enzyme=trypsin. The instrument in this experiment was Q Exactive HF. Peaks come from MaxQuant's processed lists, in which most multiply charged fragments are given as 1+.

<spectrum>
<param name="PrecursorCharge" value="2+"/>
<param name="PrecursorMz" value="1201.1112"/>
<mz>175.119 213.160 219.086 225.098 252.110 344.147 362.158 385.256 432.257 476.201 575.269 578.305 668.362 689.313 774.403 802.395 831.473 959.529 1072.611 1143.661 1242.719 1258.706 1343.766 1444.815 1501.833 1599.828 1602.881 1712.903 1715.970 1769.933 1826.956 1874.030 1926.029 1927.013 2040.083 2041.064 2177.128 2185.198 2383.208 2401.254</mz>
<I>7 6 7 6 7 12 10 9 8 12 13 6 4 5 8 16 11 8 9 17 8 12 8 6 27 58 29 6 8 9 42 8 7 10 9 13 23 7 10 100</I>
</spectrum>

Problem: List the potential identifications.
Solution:
1. SHHNVGGLPEDLEFELIEPLR (prob. 99%)

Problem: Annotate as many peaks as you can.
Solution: y1 175.119 | b2 225.098 | internal HN 252.110 | b3-H2O 344.147 | b3 362.158 | y3 385.256 | b4 476.201 | b5 575.269 | b7 689.313 | a8 774.403 | b8 802.395 | y10 1258.706 | y13 1599.828 | y14 1712.903 | y15 1769.933 | y16 1826.956 | y17 1926.029 | y18 2040.083 | y19 2177.128

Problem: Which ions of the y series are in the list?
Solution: y1, y3, y10, y13, y14, y15, y16, y17, y18 and y19.

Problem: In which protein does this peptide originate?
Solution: GMP synthase [glutamine-hydrolyzing] (guaA, A0ABY3Z181), residues 359 to 379.